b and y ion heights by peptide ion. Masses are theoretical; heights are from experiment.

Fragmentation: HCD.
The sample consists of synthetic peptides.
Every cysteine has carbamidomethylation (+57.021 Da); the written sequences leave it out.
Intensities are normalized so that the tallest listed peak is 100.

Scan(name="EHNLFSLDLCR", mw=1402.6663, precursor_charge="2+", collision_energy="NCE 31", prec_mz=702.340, msms=[(175.119, 10, "y1"), (267.109, 90, "b2"), (335.150, 10, "y2"), (381.152, 54, "b3"), (448.234, 58, "y3"), (494.236, 18, "b4"), (563.261, 18, "y4"), (637.819, 19, "y10(2+)"), (641.304, 7, "b5"), (676.345, 19, "y5"), (728.336, 2, "b6"), (763.377, 76, "y6"), (910.445, 100, "y7"), (956.447, 2, "b8"), (1023.529, 46, "y8"), (1137.572, 87, "y9")])

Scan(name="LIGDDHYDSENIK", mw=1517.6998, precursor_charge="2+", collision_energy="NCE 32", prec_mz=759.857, msms=[(147.113, 77, "y1"), (227.175, 29, "b2"), (260.197, 27, "y2"), (374.240, 53, "y3"), (503.235, 29, "y8(2+)"), (560.749, 27, "y9(2+)"), (590.314, 39, "y5"), (618.262, 6, "y10(2+)"), (646.773, 100, "y11(2+)"), (651.310, 21, "b6"), (703.315, 54, "y12(2+)"), (705.341, 34, "y6"), (814.373, 17, "b7"), (868.405, 56, "y7"), (929.400, 20, "b8"), (1005.464, 31, "y8"), (1016.432, 4, "b9"), (1120.491, 17, "y9"), (1145.475, 23, "b10"), (1259.517, 53, "b11"), (1292.539, 61, "y11"), (1372.602, 11, "b12")])

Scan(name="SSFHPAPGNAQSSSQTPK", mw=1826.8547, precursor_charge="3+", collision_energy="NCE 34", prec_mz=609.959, msms=[(147.113, 13, "y1"), (175.071, 10, "b2"), (244.166, 80, "y2"), (314.148, 4, "b6(2+)"), (324.172, 2, "y6(2+)"), (345.213, 26, "y3"), (362.674, 3, "b7(2+)"), (391.185, 4, "b8(2+)"), (431.717, 2, "y8(2+)"), (448.206, 25, "b9(2+)"), (459.199, 54, "b4"), (473.272, 7, "y4"), (483.725, 30, "b10(2+)"), (556.251, 10, "b5"), (560.304, 24, "y5"), (591.270, 2, "b12(2+)"), (601.294, 6, "y12(2+)"), (627.289, 66, "b6"), (647.336, 42, "y6"), (724.341, 2, "b7"), (734.368, 100, "y7"), (781.363, 28, "b8"), (827.403, 6, "y16(2+)"), (862.427, 19, "y8"), (895.406, 52, "b9"), (933.464, 4, "y9"), (966.443, 24, "b10"), (1094.501, 2, "b11"), (1104.528, 1, "y11")])

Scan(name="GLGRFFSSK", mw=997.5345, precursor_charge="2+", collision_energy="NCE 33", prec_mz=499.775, msms=[(147.113, 100, "y1"), (171.113, 31, "b2"), (228.134, 3, "b3"), (234.145, 74, "y2"), (321.177, 39, "y3"), (339.690, 4, "b6(2+)"), (383.206, 2, "b7(2+)"), (384.235, 31, "b4"), (414.722, 13, "y7(2+)"), (468.245, 11, "y4"), (471.264, 24, "y8(2+)"), (531.304, 16, "b5"), (615.314, 13, "y5"), (678.372, 63, "b6"), (765.404, 78, "b7"), (771.415, 3, "y6"), (828.436, 77, "y7"), (852.436, 69, "b8")])

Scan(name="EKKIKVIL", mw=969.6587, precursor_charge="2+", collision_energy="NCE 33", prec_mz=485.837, msms=[(132.102, 64, "y1"), (245.186, 100, "y2"), (258.145, 10, "b2"), (314.213, 5, "b5(2+)"), (357.268, 5, "y6(2+)"), (363.747, 10, "b6(2+)"), (386.240, 13, "b3"), (420.289, 54, "b7(2+)"), (421.315, 46, "y7(2+)"), (472.349, 41, "y4"), (499.324, 26, "b4"), (585.433, 36, "y5"), (627.419, 13, "b5"), (713.528, 85, "y6"), (726.487, 54, "b6"), (839.571, 15, "b7")])